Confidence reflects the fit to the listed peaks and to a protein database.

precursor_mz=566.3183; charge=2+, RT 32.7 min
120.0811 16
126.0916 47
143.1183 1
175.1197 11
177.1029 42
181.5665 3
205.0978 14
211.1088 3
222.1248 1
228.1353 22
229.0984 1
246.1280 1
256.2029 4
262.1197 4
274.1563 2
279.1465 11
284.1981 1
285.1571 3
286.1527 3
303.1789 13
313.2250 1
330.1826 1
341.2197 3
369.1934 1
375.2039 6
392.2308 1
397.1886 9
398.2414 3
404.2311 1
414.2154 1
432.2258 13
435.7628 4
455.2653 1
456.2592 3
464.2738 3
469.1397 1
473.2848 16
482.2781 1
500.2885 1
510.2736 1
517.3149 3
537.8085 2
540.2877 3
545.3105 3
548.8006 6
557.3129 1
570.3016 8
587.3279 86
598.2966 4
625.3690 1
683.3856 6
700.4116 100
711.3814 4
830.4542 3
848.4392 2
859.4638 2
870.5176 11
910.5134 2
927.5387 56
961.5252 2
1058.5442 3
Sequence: GFGK[Acetyl]INK[Acetyl]QR
Certainty: highly likely, 90%
Elemental formula: C50H82N16O14; Precursor mass error: +2.1 ppm; Cleavages seen: 8 of 8; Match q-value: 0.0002; Neutral mass: 1130.622 Da; Order not shown by the fragments: none
What each peak is:
| m/z | ion |
|---|---|
| 120.0811 | F immonium |
| 126.0916 | K(ac)-NH3 immonium |
| 143.1183 | K(ac) immonium |
| 175.1197 | y1+ |
| 177.1029 | a2+ |
| 205.0978 | b2+ |
| 228.1353 | GK[Acetyl] internal |
| 256.2029 | K[Acetyl]I-CO internal |
| 262.1197 | b3+ |
| 284.1981 | K[Acetyl]I internal |
| 285.1571 | NK[Acetyl] internal |
| 286.1527 | y2-NH3+ |
| 303.1789 | y2+ |
| 330.1826 | b6++ |
| 341.2197 | GK[Acetyl]I internal |
| 375.2039 | FGK[Acetyl] internal |
| 398.2414 | K[Acetyl]IN internal |
| 404.2311 | a4+ |
| 414.2154 | b4-H2O+ |
| 432.2258 | b4+ |
| 435.7628 | y6++ |
| 455.2653 | GK[Acetyl]IN internal |
| 456.2592 | y3-NH3+ |
| 464.2738 | y7++ |
| 473.2848 | y3+ |
| 517.3149 | a5+ |
| 537.8085 | y8++ |
| 545.3105 | b5+ |
| 557.3129 | precursor-H2O++ |
| 570.3016 | y4-NH3+ |
| 587.3279 | y4+ |
| 683.3856 | y5-NH3+ |
| 700.4116 | y5+ |
| 870.5176 | y6+ |
| 910.5134 | y7-NH3+ |
| 927.5387 | y7+ |

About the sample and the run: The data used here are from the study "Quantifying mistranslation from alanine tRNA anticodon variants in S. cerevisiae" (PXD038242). The sample analysed here came from Saccharomyces cerevisiae. The study measures how much alanine is wrongly incorporated into yeast proteins when cells express one of 57 alanine tRNAs with altered anticodons. Each strain carries a single-copy plasmid with one tRNA variant under doxycycline induction, and the proteome is analysed by LC-MS/MS to detect substitutions of the codon-specified amino acid by alanine. Conditions of this sample: material: cells; medium: medium lacking leucine and uracil. The proteins had been digested by trypsin. Spectra were acquired by HCD fragmentation; the instrument was Orbitrap Eclipse.